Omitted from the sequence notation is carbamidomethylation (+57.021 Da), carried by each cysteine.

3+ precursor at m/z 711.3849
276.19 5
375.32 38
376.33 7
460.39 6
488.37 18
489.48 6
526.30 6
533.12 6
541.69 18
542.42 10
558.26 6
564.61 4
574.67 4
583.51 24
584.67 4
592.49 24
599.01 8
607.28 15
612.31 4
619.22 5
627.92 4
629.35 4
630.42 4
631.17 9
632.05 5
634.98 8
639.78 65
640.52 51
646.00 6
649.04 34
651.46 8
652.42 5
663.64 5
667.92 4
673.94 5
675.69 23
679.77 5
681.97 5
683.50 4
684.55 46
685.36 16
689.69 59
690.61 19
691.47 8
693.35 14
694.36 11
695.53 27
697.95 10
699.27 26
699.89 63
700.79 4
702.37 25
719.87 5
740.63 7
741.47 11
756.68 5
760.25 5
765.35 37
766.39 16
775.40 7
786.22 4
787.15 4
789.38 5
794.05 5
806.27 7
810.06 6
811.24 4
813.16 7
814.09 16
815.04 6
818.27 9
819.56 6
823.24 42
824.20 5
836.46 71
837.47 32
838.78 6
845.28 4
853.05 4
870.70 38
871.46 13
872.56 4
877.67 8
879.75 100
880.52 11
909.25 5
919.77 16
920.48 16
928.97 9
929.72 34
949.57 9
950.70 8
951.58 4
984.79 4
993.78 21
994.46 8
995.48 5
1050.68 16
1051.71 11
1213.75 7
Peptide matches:
1. QVHAAADLLYTIANYLVEK (99%)
Mods: none; Elemental formula: C98H154N24O29; Error: +0.7 ppm; Matched intensity: 46%; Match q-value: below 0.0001; Observed mass: 2131.133 Da; Residues whose order the peaks leave open: Q1-D7, E18-K19
Ions assigned:
276.19 y2
375.32 y3
376.33 y3 13C
460.39 b9(2+)
488.37 y4
489.48 y4 13C
541.69 b10(2+)
583.51 b11-H2O(2+)
592.49 b11(2+)
607.28 y10(2+)
649.04 b12(2+)
651.46 y5
684.55 b13(2+)
693.35 b7
741.47 b14(2+)
765.35 y6
766.39 y6 13C
823.24 b15(2+)
836.46 y7
837.47 y7 13C
870.70 b16-H2O(2+)
879.75 b16(2+)
928.97 b17(2+)
949.57 y8
993.78 b18(2+) or y18-H2O(2+)
1050.68 y9
1051.71 y9 13C
1213.75 y10

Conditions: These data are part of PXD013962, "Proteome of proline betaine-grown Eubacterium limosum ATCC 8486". The sample was obtained from Eubacterium limosum. Conditions of this sample: strain: ATCC 8486; material: cells; medium: defined medium with 50 mM proline betaine; treatment: growth substrate proline betaine. Peptides were generated by digestion with trypsin. The experiment used Orbitrap Fusion as its mass spectrometer. MS2 resolution: low (0.5 m/z tolerance).